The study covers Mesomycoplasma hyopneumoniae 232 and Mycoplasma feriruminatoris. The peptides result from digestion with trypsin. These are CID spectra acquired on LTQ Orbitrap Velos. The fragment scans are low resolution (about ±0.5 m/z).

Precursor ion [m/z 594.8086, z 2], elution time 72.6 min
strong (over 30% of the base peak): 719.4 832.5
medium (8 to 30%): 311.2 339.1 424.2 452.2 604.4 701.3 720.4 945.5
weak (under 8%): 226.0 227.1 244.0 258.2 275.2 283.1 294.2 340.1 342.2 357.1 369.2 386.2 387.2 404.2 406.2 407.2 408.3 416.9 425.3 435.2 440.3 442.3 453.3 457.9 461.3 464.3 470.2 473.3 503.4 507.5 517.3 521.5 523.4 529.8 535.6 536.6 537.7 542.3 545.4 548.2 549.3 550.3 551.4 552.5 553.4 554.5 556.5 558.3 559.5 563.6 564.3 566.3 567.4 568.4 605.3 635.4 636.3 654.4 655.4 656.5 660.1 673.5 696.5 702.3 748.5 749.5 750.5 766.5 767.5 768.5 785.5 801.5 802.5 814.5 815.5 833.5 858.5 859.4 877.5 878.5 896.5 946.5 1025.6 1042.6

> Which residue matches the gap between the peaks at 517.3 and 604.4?
It works out to 87.1, which fits serine (S) (residue mass 87.0).

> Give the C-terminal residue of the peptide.
K, lysine.

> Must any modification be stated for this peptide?
The answer is no.

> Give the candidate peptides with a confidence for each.
ENLIDSLEQK (confident)

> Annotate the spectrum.
b2-H2O+ = 226.0 | b2+ = 244.0 | y2+ = 275.2 | b3-H2O+ = 339.1 | b3+ = 357.1 | y3-H2O+ = 386.2 | y3-H2O+ isotope = 387.2 | y3+ = 404.2 | b4-H2O+ = 452.2 | b4+ = 470.2 | y8++ = 473.3 | y4+ = 517.3 | b5-H2O+ = 567.4 | b5-H2O+ isotope = 568.4 | y5+ = 604.4 | y5+ isotope = 605.3 | b6-H2O+ = 654.4 | y6-H2O+ = 701.3 | y6+ = 719.4 | y6+ isotope = 720.4 | b7-H2O+ = 767.5 | y7+ = 832.5 | y7+ isotope = 833.5 | b8-H2O+ = 896.5 | y8+ = 945.5 | y8+ isotope = 946.5